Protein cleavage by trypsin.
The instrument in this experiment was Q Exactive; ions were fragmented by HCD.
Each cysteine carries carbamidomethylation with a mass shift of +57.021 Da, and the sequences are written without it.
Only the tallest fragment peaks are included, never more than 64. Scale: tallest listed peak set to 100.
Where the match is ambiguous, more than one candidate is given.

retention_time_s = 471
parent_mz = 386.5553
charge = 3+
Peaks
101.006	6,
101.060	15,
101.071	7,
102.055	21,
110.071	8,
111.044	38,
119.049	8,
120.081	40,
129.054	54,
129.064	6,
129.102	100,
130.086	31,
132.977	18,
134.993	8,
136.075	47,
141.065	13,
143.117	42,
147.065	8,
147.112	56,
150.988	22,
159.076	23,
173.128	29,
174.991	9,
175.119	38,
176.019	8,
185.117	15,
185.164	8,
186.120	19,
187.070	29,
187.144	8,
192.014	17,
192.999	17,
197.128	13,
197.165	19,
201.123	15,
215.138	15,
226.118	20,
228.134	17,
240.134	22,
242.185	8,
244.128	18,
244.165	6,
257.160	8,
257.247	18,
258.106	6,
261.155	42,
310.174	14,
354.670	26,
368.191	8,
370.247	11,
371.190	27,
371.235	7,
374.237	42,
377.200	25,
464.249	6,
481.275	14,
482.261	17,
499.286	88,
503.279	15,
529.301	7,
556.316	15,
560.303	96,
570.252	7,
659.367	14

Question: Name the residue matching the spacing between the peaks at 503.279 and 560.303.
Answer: The observed gap, 57.024, agrees with the residue mass of glycine (G), 57.021.

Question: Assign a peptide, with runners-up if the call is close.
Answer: KQELVGELNK (prob. 99%)

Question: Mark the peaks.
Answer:
ion	m/z
imm Q	101.071
imm E	102.055
y1-H2O	129.102
y1-NH3	130.086
y1	147.112
b2-NH3	240.134
y2-NH3	244.128
b2	257.160
y2	261.155
b3-H2O	368.191
internal QEL	371.190
y3	374.237
b4-H2O	481.275
b4-NH3	482.261
b4	499.286
y4	503.279
y5	560.303
y6	659.367

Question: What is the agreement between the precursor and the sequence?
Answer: theoretical_mz=386.5557; error=-1.0 ppm.

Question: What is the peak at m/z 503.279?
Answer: The signal at m/z 503.279 is annotated y4: the last 4 residues (ELNK), charge 1+.